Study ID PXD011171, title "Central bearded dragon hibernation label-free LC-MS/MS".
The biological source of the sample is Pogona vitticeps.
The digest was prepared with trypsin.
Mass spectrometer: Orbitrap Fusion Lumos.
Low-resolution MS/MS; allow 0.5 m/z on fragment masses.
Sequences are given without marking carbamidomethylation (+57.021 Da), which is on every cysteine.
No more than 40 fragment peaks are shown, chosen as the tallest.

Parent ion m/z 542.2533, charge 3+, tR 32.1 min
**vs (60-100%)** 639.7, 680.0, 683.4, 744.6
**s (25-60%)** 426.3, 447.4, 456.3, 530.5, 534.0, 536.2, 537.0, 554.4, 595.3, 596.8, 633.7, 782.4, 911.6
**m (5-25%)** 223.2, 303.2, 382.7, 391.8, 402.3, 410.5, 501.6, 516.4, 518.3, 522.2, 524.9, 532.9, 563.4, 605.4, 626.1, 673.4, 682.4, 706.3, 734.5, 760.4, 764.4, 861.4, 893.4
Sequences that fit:
#1 HEERPDEHGYISR | 99%
Formula: C68H101N23O24
Precursor mass error: -0.6 ppm
Explained intensity: 29%
Bond coverage: 7 of 12
Species: Pogona vitticeps
Order not shown by the fragments: E3-D6, G9-Y10, S12-R13
Peak assignments: y_12 2+ (744.6); y_11 2+ (680.0); b_7 2+ (447.4); y_5 (595.3); b_6 2+ (382.7); b_11-H2O 2+ (673.4); b_6 (764.4); y_7 (861.4); b_10 2+ (626.1); b_11 2+ (682.4); b_7 (893.4)